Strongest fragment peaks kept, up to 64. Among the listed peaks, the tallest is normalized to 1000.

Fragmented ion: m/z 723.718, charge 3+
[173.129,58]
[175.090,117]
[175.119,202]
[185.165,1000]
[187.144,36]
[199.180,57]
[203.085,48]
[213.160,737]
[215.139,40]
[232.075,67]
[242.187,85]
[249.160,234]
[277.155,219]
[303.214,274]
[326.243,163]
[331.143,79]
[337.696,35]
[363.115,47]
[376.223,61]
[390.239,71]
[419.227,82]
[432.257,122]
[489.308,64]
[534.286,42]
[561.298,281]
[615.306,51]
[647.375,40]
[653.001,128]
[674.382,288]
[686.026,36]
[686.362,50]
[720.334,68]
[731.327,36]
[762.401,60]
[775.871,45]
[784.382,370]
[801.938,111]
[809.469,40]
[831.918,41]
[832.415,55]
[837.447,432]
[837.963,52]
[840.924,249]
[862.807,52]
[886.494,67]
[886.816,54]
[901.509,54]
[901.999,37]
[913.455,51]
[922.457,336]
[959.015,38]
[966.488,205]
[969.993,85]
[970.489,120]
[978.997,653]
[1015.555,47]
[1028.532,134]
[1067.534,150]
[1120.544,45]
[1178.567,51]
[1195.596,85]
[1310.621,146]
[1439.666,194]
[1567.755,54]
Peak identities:
175.119	y1
303.214	y2
432.257	y3
561.298	y4
674.382	y5
337.696	y5^2
837.447	y6
419.227	y6^2
966.488	y7
1067.534	y8
1195.596	y9
1310.621	y10
1439.666	y11
720.334	y11^2
1567.755	y12
784.382	y12^2
840.924	y13^2
922.457	y14^2
615.306	y14^3
978.997	y15^2
653.001	y15^3
1028.532	y16^2
686.026	y16^3
213.160	b2
326.243	b3
489.308	b4
1178.567	y9-17
775.871	y12-17^2
831.918	y13-18^2
832.415	y13-17^2
913.455	y14-18^2
969.993	y15-18^2
970.489	y15-17^2
185.165	a2
242.187	int(LK)
249.160	int(LY-28)
277.155	int(LY)
376.223	int(VLY)
390.239	int(LYL)
686.362	y16^3 13C
Proposed sequence: IVLYLKEDQTEYLEEKR - 99%
Modifications: none; Molecular formula: C98H157N23O32; Matched intensity: 85%; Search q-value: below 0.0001; Residues whose order the peaks leave open: none

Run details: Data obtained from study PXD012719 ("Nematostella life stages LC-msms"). Derived from Nematostella vectensis. Proteins were subjected to digestion with trypsin. Acquisition details: instrument Q Exactive, fragmentation HCD.